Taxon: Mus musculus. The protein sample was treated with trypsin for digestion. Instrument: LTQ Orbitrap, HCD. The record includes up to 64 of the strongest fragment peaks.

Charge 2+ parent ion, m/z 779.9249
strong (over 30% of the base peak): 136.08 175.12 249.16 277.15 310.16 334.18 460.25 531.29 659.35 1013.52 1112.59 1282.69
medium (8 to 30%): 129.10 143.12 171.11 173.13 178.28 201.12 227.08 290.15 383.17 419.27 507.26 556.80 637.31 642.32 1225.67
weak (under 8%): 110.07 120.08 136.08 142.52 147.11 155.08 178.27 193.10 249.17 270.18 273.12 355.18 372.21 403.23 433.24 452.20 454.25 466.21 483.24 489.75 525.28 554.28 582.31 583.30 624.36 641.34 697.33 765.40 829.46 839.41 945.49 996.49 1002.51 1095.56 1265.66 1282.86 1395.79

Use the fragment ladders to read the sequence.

At charge 2+, a precursor m/z of 779.9249 gives a neutral mass of 1557.835 Da.

With water plus a proton (19.018) as the starting point, the y ladder from the C-terminus reads:
y1 175.12: +156.10 = R
y2 290.15: +115.03 = D
y3 403.23: +113.08 = L/I
y4 460.25: +57.02 = G
y5 531.29: +71.04 = A
y6 659.35: +128.06 = Q
y7 1013.52: +354.17 = K(+226.08)
y8 1112.59: +99.07 = V
y9 1225.67: +113.08 = L/I
y10 1282.69: +57.02 = G
y11 1395.79: +113.10 = L/I
Step from the last y ion to MH+: 163.05 = Y

b-ion ladder, read starting at the N-terminus, from a single proton (1.007):
b2 277.15: +276.14 = a gap that could be L/I + Y
b3 334.18: +57.03 = G

The peptide matched here is YIGIVK[Biotin]QAGLDR; its mass is calculated as 1557.834 Da. The steps do not tell L from I, so the letters chosen there are not shown by the ladders.

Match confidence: fairly confident, 90%
Identified fragments:
| m/z | ion |
|---|---|
| 175.12 | y1+ |
| 290.15 | y2+ |
| 403.23 | y3+ |
| 460.25 | y4+ |
| 531.29 | y5+ |
| 659.35 | y6+ |
| 1013.52 | y7+ |
| 507.26 | y7++ |
| 1112.59 | y8+ |
| 556.80 | y8++ |
| 1225.67 | y9+ |
| 1282.69 | y10+ |
| 1395.79 | y11+ |
| 277.15 | b2+ |
| 334.18 | b3+ |
| 273.12 | y2-NH3+ |
| 641.34 | y6-H2O+ |
| 642.32 | y6-NH3+ |
| 996.49 | y7-NH3+ |
| 1095.56 | y8-NH3+ |
| 1265.66 | y10-NH3+ |
| 249.16 | a2+ |
| 143.12 | int IG-CO |
| 171.11 | int IG |
| 270.18 | int GIV |
| 454.25 | int VK[Biotin] |
| 483.24 | int K[Biotin]Q |
| 554.28 | int K[Biotin]QA |
| 582.31 | int VK[Biotin]Q |
| 624.36 | int GIVK[Biotin] |
| 136.08 | Imm-Y |